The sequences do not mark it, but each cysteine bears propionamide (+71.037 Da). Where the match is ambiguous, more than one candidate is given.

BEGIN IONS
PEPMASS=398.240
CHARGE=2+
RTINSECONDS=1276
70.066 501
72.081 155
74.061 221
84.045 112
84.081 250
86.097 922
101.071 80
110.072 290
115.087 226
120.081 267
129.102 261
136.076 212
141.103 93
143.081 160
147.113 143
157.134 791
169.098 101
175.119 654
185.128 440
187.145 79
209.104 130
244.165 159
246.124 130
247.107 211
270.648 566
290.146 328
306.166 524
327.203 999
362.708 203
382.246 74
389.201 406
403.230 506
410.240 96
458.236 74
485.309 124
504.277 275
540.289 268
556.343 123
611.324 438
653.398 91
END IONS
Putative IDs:
1. AAPAAGLPK (99%)
Elemental formula: C36H62N10O10
Cleavages seen: 5 of 8
Observed mass: 794.465 Da
Ion assignments:
147.11  y(1)
244.17  y(2)
485.31  y(5)
556.34  y(6)
653.40  y(7)
327.20  y(7)^2+
143.08  b(2)
129.10  y(1)-H2O
115.09  a(2)
410.24  int. PAAGL
70.07  immonium P
84.08  immonium K-NH3
86.10  immonium L/I

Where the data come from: Material from Bos taurus was analysed. Conditions of this sample: strain: German Holstein; material: kidney cortex and medulla; medium: total mixed ration, 15% crude protein. The proteins were cleaved with trypsin. Source instrument: Q Exactive HF.